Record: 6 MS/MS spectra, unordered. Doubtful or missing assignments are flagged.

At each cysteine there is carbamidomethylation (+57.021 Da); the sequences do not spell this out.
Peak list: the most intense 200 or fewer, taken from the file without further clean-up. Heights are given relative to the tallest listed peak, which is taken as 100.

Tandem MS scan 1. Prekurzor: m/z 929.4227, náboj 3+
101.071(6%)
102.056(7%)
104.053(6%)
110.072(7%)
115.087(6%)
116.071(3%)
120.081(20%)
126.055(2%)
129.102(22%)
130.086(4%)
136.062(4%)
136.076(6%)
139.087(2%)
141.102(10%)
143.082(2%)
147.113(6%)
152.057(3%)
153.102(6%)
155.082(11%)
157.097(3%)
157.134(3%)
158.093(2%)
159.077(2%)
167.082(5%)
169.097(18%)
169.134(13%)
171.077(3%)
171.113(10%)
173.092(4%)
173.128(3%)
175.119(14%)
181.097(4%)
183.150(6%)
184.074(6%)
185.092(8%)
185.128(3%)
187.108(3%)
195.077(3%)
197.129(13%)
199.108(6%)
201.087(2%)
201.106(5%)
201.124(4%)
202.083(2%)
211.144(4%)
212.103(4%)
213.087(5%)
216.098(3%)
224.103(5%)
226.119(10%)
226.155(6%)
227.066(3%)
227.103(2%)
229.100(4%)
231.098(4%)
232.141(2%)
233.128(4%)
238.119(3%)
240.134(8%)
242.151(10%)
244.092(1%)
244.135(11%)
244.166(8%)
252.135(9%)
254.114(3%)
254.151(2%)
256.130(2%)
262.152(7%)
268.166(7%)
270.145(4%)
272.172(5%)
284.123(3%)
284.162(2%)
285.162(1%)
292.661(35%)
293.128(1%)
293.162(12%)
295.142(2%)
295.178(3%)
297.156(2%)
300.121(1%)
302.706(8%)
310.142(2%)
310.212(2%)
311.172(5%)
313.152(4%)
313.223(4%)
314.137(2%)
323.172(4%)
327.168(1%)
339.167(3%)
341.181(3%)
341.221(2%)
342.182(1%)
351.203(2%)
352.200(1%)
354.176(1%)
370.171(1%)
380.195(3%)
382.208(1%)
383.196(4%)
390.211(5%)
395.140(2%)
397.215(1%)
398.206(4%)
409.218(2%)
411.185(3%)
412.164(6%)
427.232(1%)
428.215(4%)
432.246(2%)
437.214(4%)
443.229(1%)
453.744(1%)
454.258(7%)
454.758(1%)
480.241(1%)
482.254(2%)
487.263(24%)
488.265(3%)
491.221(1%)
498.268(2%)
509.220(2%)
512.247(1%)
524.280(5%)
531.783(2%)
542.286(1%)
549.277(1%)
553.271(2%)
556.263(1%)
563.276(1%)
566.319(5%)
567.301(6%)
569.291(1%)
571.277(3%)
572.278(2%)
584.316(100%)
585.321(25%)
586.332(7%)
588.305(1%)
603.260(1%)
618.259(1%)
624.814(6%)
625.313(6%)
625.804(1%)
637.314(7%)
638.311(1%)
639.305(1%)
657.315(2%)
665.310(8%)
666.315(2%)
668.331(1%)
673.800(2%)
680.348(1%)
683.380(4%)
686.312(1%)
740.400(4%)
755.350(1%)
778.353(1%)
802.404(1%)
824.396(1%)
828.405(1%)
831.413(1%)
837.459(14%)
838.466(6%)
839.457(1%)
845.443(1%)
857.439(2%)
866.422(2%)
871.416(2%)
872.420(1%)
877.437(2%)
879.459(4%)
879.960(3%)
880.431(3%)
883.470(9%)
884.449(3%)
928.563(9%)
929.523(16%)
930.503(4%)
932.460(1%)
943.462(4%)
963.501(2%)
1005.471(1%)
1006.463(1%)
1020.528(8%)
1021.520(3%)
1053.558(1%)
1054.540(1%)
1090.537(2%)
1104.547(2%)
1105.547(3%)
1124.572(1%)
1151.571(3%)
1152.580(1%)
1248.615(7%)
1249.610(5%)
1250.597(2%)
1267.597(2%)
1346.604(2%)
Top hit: LGAVSGGSGWAFGSGM[Oxidation]PMGGS[Phospho]PGVPPGSAR at M+2 (90%)
Bonds covered: 13 of 29
Neutral mass: 2785.246 Da (M+2 peak)
Matched peaks: 584.32 [y6], 292.66 [y6(2+)], 585.32 [y6 13C], 487.26 [y5], 129.10 [internal GV-CO], 120.08 [F immonium], 169.10 [internal VS-H2O], 837.46 [y9], 175.12 [y1], 169.13 [internal VP-CO], 197.13 [internal VP], 293.16 [y6(2+) 13C], 155.08 [internal PG], 244.14 [y5(2+)], 171.11 [b2], 242.15 [b3], 252.14 [internal PPG], 1020.53 [y12-H3PO4], 1248.62 [y14-H3PO4], 838.47 [y9 13C], 624.81 [y14-H3PO4(2+)], 625.31 [y14-H3PO4(2+) 13C], 104.05 [M immonium], 153.10 [b2-H2O], 201.11 [internal PM-CO], 1249.61 [y14-H3PO4 13C], 390.21 [y4], 524.28 [b7-H2O], 313.22 [a4], 943.46 [b11], 229.10 [internal PM], 740.40 [y8], 313.15 [internal PGSA], 683.38 [y7], 157.10 [internal GV], 488.27 [y5 13C], 216.10 [internal GSA], 1151.57 [y13-H3PO4], 187.11 [internal VS], 339.17 [internal PPGS], 159.08 [internal SA], 673.80 [y14(2+)], 254.15 [internal PGV], 963.50 [y11-H3PO4], 158.09 [y1-NH3], 351.20 [internal PGVP], 1346.60 [y14], 482.25 [y11-H3PO4(2+)], 1090.54 [b12], 202.08 [internal SGG], 341.22 [b4], 1152.58 [y13-H3PO4 13C], 668.33 [b9-H2O], 453.74 [y10-H3PO4(2+)]

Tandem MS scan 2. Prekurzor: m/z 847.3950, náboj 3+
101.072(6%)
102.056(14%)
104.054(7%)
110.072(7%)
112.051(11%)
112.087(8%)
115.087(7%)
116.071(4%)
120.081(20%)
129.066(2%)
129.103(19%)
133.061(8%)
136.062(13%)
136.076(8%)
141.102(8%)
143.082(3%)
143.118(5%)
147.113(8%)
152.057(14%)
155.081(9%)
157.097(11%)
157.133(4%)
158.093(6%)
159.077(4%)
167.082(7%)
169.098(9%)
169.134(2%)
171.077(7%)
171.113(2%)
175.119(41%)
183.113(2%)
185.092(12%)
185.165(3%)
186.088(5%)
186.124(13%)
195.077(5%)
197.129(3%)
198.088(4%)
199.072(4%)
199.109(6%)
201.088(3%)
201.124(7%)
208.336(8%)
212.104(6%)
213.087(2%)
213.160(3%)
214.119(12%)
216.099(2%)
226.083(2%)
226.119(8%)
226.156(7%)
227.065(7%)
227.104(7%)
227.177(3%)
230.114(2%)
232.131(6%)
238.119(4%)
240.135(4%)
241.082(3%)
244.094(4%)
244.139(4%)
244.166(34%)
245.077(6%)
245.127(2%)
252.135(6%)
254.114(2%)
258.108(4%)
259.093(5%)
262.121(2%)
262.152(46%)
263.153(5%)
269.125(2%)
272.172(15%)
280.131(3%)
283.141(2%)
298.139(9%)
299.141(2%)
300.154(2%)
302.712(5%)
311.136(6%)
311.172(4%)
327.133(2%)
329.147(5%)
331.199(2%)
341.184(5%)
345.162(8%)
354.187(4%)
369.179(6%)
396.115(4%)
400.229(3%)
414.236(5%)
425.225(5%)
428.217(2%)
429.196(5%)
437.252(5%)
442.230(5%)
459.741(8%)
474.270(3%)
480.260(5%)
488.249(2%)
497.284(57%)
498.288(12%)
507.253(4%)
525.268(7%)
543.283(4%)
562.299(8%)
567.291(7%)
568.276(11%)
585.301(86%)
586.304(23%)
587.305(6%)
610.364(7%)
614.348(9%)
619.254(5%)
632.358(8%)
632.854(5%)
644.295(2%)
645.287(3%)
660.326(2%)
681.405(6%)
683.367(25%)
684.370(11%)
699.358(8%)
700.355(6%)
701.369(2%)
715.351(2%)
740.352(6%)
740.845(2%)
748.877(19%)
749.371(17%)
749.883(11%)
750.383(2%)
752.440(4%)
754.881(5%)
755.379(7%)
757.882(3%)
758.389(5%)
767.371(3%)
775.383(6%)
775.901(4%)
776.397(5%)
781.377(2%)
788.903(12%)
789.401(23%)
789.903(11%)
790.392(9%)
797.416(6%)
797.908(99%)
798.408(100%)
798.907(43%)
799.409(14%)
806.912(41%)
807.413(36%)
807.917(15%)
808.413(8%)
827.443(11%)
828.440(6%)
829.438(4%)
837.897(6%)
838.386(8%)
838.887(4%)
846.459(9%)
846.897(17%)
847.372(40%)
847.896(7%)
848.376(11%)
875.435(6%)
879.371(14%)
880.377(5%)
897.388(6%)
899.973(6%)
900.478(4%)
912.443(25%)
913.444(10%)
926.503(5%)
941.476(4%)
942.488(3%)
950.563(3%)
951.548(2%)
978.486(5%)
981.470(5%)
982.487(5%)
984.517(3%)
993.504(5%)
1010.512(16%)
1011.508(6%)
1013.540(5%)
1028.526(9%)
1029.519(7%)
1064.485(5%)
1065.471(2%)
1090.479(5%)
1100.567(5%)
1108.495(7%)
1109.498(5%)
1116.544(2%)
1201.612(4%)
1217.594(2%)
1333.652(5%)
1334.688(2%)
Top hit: TPSSASNFRNSTAS[Phospho]PATGGGLPQPR at M+2 (20%); alternatively TPS[Phospho]SASNFRNSTASPATGGGLPQPR at M+2 (5%)
Neutral mass: 2539.163 Da (M+2 peak)
Matched peaks, taking the likeliest candidate: 497.28 [y4], 175.12 [y1], 120.08 [F immonium], 272.17 [y2], 879.37 [b17(2+)], 498.29 [y4 13C], 112.09 [R-NH3 immonium], 610.36 [y5], 199.11 [b2], 158.09 [y1-NH3], 101.07 [Q immonium], 480.26 [y4-NH3], 400.23 [y3], 645.29 [b7], 171.11 [a2]

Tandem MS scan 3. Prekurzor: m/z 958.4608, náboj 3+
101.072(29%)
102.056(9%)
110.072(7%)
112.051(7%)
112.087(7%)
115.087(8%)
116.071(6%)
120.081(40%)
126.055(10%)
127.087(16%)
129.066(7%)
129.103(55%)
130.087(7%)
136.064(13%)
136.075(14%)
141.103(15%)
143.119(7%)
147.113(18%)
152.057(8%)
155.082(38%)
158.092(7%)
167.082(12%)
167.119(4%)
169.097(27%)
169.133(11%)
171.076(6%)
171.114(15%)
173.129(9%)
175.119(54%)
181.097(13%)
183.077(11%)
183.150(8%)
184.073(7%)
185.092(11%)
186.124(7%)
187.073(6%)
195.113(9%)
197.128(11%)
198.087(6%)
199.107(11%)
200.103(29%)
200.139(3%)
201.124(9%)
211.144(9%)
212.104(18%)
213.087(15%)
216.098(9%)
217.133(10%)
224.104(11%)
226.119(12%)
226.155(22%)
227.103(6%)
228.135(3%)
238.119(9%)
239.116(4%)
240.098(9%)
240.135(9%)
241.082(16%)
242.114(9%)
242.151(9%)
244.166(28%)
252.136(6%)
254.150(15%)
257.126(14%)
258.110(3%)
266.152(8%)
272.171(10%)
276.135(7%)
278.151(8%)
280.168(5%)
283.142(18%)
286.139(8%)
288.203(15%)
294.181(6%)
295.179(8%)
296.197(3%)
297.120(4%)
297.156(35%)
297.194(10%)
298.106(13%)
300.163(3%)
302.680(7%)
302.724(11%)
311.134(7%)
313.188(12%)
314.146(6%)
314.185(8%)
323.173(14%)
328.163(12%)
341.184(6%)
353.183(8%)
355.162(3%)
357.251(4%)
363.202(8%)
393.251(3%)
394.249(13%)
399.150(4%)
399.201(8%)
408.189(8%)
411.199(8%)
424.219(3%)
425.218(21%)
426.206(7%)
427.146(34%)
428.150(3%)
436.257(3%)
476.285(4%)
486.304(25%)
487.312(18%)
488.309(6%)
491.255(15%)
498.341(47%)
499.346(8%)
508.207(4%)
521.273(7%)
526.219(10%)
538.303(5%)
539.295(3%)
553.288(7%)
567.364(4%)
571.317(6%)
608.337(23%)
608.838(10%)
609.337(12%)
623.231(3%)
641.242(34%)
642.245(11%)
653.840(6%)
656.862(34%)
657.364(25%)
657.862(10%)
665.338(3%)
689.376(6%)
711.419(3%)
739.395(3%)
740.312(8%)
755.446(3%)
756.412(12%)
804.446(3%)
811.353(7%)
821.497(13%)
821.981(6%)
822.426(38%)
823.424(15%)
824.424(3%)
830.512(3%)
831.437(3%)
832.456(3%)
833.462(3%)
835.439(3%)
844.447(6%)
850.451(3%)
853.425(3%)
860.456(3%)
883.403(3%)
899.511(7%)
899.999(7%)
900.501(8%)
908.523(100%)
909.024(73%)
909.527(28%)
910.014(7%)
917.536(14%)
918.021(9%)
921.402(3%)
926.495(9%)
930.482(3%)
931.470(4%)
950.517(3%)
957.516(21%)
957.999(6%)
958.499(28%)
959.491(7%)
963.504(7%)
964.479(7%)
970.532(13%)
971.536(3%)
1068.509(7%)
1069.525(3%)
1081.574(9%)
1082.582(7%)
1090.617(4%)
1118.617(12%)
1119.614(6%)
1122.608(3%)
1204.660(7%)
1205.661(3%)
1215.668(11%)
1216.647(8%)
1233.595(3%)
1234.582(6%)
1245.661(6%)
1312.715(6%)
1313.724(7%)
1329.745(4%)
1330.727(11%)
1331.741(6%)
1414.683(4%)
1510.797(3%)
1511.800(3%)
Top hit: AQQANSSSFPAQQLAFQSQSTS[Phospho]PILR at M+1 (30%); alternatively AQQANSSSFPAQQLAFQSQS[Phospho]TSPILR at M+1 (20%); alternatively AQQANSSSFPAQQLAFQS[Phospho]QSTSPILR at M+1 (15%); alternatively AQQANSSSFPAQQLAFQSQST[Phospho]SPILR at M+1 (10%)
Neutral mass: 2872.361 Da (M+1 peak)
Matched peaks, taking the likeliest candidate: 175.12 [y1], 498.34 [y4], 120.08 [F immonium], 101.07 [Q immonium], 200.10 [b2], 288.20 [y2], 970.53 [y9-H3PO4], 328.16 [b3], 183.08 [b2-NH3], 499.35 [y4 13C], 399.20 [b4], 311.13 [b3-NH3], 1068.51 [y9], 158.09 [y1-NH3], 112.09 [R-NH3 immonium], 1245.66 [y11-H3PO4], 1414.68 [y12], 567.36 [y5-H3PO4], 971.54 [y9-H3PO4 13C], 755.45 [y7-H3PO4], 853.43 [y7], 665.34 [y5], 921.40 [b9]

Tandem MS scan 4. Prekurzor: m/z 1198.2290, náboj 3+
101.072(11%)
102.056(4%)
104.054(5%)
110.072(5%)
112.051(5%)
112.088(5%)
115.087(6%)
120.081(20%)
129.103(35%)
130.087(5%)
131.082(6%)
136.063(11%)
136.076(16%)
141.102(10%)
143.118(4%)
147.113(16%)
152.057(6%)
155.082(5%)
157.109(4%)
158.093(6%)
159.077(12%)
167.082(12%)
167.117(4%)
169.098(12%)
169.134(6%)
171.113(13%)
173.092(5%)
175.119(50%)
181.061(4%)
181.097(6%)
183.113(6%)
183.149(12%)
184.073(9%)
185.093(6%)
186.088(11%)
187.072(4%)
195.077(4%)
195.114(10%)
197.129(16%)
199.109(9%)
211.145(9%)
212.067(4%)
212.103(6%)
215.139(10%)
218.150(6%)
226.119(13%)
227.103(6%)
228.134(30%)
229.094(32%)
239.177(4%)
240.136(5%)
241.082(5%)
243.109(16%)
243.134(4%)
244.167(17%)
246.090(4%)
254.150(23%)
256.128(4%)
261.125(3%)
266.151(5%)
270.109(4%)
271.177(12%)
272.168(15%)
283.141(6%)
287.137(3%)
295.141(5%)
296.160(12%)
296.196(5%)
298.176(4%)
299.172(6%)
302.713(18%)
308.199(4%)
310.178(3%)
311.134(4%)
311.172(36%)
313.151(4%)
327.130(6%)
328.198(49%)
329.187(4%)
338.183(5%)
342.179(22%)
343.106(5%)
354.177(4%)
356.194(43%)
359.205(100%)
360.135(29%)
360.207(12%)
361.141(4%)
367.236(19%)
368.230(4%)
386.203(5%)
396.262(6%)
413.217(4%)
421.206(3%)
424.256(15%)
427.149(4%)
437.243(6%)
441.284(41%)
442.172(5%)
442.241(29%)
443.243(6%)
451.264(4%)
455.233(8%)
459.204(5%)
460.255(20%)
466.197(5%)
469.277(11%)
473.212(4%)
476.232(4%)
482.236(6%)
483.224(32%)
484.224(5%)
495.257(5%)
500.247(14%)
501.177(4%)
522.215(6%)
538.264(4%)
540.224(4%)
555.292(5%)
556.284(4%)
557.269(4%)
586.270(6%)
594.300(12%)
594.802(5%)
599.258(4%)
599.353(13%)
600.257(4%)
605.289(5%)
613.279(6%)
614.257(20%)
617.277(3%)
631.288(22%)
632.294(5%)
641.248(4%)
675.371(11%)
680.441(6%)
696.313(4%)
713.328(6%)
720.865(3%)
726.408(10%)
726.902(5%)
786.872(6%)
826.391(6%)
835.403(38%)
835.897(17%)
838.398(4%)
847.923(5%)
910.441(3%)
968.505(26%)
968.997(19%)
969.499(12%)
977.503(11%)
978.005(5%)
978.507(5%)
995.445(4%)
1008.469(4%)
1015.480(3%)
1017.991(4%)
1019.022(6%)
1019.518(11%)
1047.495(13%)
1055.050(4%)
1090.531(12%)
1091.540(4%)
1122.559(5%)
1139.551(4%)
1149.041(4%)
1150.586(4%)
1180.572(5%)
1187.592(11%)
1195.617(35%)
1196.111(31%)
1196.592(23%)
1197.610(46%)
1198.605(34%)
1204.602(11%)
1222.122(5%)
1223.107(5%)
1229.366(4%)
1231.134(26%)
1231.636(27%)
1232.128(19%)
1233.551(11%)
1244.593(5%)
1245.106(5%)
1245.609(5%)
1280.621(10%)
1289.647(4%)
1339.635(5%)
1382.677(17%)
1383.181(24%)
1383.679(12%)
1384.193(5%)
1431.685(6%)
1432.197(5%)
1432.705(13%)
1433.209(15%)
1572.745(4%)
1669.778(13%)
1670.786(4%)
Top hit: SAINNMVSTDAPNAATPSGQDRPLLAGS[Phospho]VTDTPSR at M+1 (55%); alternatively SAINNMVSTDAPNAATPSGQDRPLLAGSVT[Phospho]DTPSR at M+1 (15%); alternatively SAINNMVSTDAPNAATPSGQDRPLLAGSVTDT[Phospho]PSR at M+1 (10%); alternatively SAINNMVSTDAPNAAT[Phospho]PSGQDRPLLAGSVTDTPSR at M+1 (5%)
Neutral mass: 3591.665 Da (M+1 peak)
Matched peaks, taking the likeliest candidate: 359.21 [y3], 175.12 [y1], 1195.62 [y24-H3PO4(2+)], 483.22 [b5-NH3], 1196.11 [y24-H3PO4(2+) 13C], 360.14 [internal NNM], 442.24 [y4-H2O], 1231.64 [y25-H3PO4(2+) 13C], 968.51 [y19-H3PO4(2+)], 1231.13 [y25-H3PO4(2+)], 1383.18 [y28-H3PO4(2+) 13C], 254.15 [b3-H2O], 342.18 [y3-NH3], 631.29 [b6], 614.26 [b6-NH3], 460.26 [y4], 1232.13 [y25-H3PO4(2+) 13C2], 244.17 [a3], 1382.68 [y28-H3PO4(2+)], 1433.21 [y28(2+) 13C3], 500.25 [b5], 1432.71 [y28(2+) 13C2], 360.21 [y3 13C], 159.08 [b2], 1383.68 [y28-H3PO4(2+) 13C2], 1019.52 [y20-H3PO4(2+) 13C], 101.07 [Q immonium], 726.41 [y14-H3PO4(2+)], 158.09 [y1-NH3], 283.14 [internal APN], 131.08 [a2], 299.17 [internal AIN], 482.24 [b5-H2O], 443.24 [y4-H2O 13C], 713.33 [b7-NH3], 1019.02 [y20-H3PO4(2+)], 1431.69 [y28(2+)], 613.28 [b6-H2O], 112.09 [R-NH3 immonium], 386.20 [b4], 1432.20 [y28(2+) 13C], 484.22 [b5-NH3 13C], 1244.59 [y24(2+)], 459.20 [internal NNMV], 104.05 [M immonium], 632.29 [b6 13C], 354.18 [internal APNA], 557.27 [y5-H2O], 157.11 [y1-H2O], 361.14 [internal NNM 13C], 413.22 [internal AINN]

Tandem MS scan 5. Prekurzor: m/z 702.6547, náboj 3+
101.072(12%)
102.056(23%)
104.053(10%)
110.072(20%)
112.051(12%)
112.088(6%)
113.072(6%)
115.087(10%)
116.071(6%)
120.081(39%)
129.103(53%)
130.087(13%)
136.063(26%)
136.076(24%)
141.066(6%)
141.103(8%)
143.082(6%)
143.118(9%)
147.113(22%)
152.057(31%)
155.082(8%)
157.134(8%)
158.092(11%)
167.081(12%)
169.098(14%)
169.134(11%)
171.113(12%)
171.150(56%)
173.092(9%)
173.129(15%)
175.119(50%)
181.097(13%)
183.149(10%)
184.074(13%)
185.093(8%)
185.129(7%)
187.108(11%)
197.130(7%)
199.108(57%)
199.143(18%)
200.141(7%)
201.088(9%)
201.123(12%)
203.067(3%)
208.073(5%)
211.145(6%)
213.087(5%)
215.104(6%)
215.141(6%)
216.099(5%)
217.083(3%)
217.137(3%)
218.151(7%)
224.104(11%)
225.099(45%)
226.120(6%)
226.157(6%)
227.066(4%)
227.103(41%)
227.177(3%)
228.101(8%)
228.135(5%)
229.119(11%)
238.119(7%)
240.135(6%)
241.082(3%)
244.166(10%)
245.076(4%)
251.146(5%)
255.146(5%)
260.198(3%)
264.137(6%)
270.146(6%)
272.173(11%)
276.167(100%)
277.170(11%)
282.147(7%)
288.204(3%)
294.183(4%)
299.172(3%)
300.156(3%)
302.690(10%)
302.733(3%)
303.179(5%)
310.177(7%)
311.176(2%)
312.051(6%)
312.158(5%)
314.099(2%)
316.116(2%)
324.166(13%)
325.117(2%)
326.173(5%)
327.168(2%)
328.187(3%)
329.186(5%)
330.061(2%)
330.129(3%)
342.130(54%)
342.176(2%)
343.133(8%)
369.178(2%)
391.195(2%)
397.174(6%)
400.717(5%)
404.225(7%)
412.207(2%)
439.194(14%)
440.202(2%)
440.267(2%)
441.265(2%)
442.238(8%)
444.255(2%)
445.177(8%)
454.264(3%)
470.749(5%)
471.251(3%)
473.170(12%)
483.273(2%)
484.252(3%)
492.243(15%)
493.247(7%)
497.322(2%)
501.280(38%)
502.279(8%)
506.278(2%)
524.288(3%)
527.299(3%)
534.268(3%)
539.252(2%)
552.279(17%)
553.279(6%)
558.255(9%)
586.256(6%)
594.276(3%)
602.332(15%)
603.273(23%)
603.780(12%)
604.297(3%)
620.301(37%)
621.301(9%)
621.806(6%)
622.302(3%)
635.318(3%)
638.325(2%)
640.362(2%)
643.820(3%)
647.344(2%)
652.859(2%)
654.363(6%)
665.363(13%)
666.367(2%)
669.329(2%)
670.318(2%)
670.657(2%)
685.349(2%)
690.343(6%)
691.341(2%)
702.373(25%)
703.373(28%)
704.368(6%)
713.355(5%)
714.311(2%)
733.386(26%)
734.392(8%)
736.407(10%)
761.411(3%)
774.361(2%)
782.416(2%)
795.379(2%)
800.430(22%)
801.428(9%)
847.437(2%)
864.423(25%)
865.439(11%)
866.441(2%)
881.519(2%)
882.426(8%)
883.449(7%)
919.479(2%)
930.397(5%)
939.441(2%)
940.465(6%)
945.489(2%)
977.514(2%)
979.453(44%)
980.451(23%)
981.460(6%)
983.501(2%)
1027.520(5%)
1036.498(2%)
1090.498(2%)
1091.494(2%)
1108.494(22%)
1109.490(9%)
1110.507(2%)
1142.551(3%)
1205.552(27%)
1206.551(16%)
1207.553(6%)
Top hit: SHVDLLAEDSGT[Phospho]PTTPTGAR at M+1 (85%); alternatively SHVDLLAEDS[Phospho]GTPTTPTGAR at M+1 (10%)
Bonds covered: 14 of 19
Neutral mass: 2104.942 Da (M+1 peak)
Matched peaks, taking the likeliest candidate: 175.12 [y1], 225.10 [b2], 501.28 [y5], 102.06 [E immonium], 800.43 [y8], 110.07 [H immonium], 552.28 [b5], 602.33 [y6], 439.19 [b4], 665.36 [b6], 324.17 [b3], 865.44 [b8], 158.09 [y1-NH3], 736.41 [b7], 801.43 [y8 13C], 502.28 [y5 13C], 442.24 [y9-H3PO4(2+)], 404.23 [y4], 553.28 [b5 13C], 112.09 [R-NH3 immonium], 470.75 [y10-H3PO4(2+)], 400.72 [y8(2+)], 251.15 [y5(2+)], 1027.52 [y11-H3PO4], 303.18 [y3], 930.40 [b18(2+)], 1142.55 [y12-H3PO4], 471.25 [y10-H3PO4(2+) 13C], 534.27 [b5-H2O], 484.25 [y5-NH3], 866.44 [b8 13C], 847.44 [b8-H2O], 782.42 [y8-H2O], 483.27 [y5-H2O], 666.37 [b6 13C], 647.34 [b6-H2O]

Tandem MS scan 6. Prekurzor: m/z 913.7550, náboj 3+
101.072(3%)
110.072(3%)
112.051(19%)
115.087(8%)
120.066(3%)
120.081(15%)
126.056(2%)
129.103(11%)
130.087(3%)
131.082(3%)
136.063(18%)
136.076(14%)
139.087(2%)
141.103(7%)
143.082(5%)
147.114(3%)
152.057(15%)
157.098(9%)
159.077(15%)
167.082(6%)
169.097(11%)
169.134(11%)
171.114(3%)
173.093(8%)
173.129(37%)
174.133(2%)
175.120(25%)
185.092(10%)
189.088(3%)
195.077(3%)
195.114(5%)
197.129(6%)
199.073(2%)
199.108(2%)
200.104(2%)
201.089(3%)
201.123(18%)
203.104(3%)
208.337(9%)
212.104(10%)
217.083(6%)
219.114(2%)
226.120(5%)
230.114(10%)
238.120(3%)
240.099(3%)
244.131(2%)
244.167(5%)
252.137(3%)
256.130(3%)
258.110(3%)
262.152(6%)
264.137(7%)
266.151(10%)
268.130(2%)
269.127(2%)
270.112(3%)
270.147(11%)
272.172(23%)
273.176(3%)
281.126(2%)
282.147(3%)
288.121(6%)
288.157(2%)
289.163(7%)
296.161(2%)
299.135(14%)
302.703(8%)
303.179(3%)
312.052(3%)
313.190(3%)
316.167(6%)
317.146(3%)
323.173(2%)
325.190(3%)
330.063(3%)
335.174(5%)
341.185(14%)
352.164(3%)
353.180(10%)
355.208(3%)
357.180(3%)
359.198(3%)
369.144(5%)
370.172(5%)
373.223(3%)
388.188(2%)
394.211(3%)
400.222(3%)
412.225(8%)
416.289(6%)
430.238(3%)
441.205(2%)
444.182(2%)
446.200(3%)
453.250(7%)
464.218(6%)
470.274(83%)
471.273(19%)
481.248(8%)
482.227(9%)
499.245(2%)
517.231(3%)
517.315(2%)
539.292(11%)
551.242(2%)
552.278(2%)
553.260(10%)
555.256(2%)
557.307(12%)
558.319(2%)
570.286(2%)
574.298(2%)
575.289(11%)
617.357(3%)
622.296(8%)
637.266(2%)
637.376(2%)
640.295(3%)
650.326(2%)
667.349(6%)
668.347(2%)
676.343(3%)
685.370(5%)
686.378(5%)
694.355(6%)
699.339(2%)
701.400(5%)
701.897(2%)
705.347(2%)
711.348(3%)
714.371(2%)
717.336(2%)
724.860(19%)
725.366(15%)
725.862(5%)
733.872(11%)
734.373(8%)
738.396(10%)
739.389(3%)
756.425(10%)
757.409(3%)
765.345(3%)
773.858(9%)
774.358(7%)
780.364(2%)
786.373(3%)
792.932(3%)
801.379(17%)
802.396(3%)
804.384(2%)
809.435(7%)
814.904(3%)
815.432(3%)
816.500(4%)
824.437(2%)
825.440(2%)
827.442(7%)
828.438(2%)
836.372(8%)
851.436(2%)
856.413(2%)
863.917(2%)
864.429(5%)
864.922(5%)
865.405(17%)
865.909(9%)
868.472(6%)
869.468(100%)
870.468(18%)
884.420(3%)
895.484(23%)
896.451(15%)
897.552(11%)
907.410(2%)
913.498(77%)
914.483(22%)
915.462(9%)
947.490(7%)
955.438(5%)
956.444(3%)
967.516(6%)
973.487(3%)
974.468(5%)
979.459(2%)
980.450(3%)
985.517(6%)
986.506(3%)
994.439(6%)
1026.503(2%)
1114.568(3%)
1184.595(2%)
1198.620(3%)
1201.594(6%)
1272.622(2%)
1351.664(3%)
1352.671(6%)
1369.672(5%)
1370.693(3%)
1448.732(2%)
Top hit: SISAASAESSTISPPASEAS[Phospho]AAQSPPTR at M+1 (30%); alternatively SISAASAESSTIS[Phospho]PPASEASAAQSPPTR at M+1 (20%); alternatively SIS[Phospho]AASAESSTISPPASEASAAQSPPTR at M+1 (10%); alternatively SISAAS[Phospho]AESSTISPPASEASAAQSPPTR at M+1 (5%)
Neutral mass: 2738.243 Da (M+1 peak)
Matched peaks, taking the likeliest candidate: 470.27 [y4], 173.13 [a2], 175.12 [y1], 471.27 [y4 13C], 724.86 [y15-H3PO4(2+)], 201.12 [b2], 865.41 [y17-NH3(2+)], 725.37 [y15-H3PO4(2+) 13C], 341.19 [b4-H2O], 557.31 [y5], 270.15 [b3-H2O], 539.29 [y5-H2O], 738.40 [y7-H2O], 230.11 [internal SAA], 212.10 [internal SAA-H2O], 266.15 [internal PPA], 482.23 [internal PPASE], 865.91 [y17-NH3(2+) 13C], 773.86 [y15(2+)], 412.23 [b5-H2O], 809.44 [y8-H2O], 774.36 [y15(2+) 13C], 827.44 [y8], 264.14 [internal SPP-H2O], 453.25 [y4-NH3], 1352.67 [y14-H3PO4 13C], 667.35 [y6-H2O], 288.12 [internal SAE], 994.44 [y9], 686.38 [y6 13C], 725.86 [y15-H3PO4(2+) 13C2], 685.37 [y6], 355.21 [y3-H2O], 676.34 [y14-H3PO4(2+)], 282.15 [internal SPP], 270.11 [internal SAE-H2O], 238.12 [internal PAS-H2O], 373.22 [y3], 317.15 [internal SAAS], 884.42 [y27(3+)], 256.13 [internal PAS], 1351.66 [y14-H3PO4], 765.35 [y15-NH3(2+)], 101.07 [Q immonium], 359.20 [b4], 786.37 [b9-H2O], 288.16 [b3], 828.44 [y8 13C], 699.34 [b8-H2O], 296.16 [internal PPT], 570.29 [b7-H2O], 668.35 [y6-H2O 13C], 804.38 [b9], 174.13 [a2 13C], 1448.73 [y15-H3PO4]

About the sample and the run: Organism: Neurospora crassa. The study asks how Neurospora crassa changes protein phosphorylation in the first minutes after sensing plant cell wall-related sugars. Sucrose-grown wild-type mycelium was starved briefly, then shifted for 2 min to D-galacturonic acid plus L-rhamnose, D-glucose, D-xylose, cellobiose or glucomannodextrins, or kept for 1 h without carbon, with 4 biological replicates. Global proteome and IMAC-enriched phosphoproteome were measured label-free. For digestion, trypsin was used. Recorded on Q Exactive.